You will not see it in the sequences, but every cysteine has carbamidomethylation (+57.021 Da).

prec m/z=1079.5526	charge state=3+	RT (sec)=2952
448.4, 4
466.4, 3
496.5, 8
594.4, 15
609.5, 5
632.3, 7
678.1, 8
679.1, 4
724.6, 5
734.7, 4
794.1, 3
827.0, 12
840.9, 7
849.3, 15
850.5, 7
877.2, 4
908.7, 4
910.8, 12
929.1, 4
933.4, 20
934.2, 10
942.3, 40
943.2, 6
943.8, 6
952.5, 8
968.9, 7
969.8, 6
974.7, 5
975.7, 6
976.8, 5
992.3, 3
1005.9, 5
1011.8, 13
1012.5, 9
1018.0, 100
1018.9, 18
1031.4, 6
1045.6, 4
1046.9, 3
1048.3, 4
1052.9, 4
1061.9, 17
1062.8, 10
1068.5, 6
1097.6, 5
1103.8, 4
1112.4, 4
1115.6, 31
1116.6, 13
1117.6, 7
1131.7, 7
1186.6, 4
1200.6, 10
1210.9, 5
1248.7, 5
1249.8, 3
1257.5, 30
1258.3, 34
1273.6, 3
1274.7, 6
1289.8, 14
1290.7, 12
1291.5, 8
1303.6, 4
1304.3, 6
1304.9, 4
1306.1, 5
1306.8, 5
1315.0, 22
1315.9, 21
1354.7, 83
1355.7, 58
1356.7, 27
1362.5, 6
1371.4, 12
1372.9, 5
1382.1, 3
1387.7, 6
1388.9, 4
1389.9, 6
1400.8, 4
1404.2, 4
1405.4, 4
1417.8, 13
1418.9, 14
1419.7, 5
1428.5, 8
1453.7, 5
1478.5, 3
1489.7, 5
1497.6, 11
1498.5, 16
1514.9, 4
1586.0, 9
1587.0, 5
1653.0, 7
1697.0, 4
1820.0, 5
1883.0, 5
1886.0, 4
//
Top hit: ADPVLLN[Deamidated]NHSNLKPAPTVPAAPSSPDATSEPK (0.65); or ADPVLLNN[Deamidated]HSNLKPAPTVPAAPSSPDATSEPK (0.30)
The site of the modification is ambiguous.
Source protein: Cell cycle exit and neuronal differentiation protein 1 (Cend1, Q9JKC6); Protein's organism: Mus musculus; Neutral mass: 3235.636 Da
Ions assigned for the first candidate:
1018.0: y30 3+
1354.7: y14
1355.7: y14 iso1
942.3: b18 2+
1115.6: y11
1257.5: y25 2+ or y13
1315.0: y26 2+
1061.9: b21 2+
1289.8: b12
1418.9: y28-H2O 2+
1116.6: y11 iso1
1417.8: b13
910.8: y19 2+
1371.4: y27 2+
1290.7: b12 iso1
1497.6: b30 2+
1586.0: b15
678.1: y14 2+
952.5: y28 3+
496.5: b5
1131.7: y23 2+
632.3: y6
609.5: b6
1883.0: b18
1587.0: b15 iso1
1820.0: y19
1453.7: y15
1097.6: y11-H2O
974.7: y20 2+
724.6: b7
1400.8: b13-NH3
1186.6: y12
1045.6: b10-NH3
1514.9: b14

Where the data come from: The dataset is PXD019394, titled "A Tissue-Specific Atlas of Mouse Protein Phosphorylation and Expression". The sample derives from Mus musculus. Recorded for this sample: run type: fraction series; material: brain; extract: whole proteome, in-gel tryptic digest; fraction: 11. Proteins were digested with trypsin. The mass spectrometer used was LTQ Orbitrap, with CID as the fragmentation method. Fragment m/z values are accurate only to about 0.5.